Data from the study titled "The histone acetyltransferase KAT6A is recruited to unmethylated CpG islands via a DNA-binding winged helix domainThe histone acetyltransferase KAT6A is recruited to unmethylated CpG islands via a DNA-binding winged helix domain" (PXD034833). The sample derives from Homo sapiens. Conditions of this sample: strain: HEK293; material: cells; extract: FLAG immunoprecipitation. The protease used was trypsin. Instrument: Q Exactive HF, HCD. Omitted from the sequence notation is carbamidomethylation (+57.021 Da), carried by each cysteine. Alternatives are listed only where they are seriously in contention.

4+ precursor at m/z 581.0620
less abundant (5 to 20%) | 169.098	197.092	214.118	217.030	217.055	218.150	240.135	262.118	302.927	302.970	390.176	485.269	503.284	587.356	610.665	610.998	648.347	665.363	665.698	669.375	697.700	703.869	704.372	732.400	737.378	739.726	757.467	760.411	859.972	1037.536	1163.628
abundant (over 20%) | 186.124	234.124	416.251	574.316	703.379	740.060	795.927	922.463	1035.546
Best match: NVNFQKAINEKLGQYASPTAK [very strong]
Chemical formula: C103H165N29O32
Backbone bonds with an ion: 14 of 20
Measured neutral mass: 2320.219 Da
Assignments: 186.124 a2; 197.092 b2-NH3; 214.118 b2; 218.150 y2; 234.124 int. NF-CO; 262.118 int. NF; 390.176 int. NFQ; 416.251 y4; 485.269 y5-H2O; 503.284 y5; 574.316 y6; 665.363 y18+++; 665.698 y18+++ M+1; 703.379 y19+++; 703.869 y13++; 737.378 y7; 760.411 y14++; 795.927 y15++; 859.972 y16++; 922.463 y9; 1035.546 y10; 1163.628 y11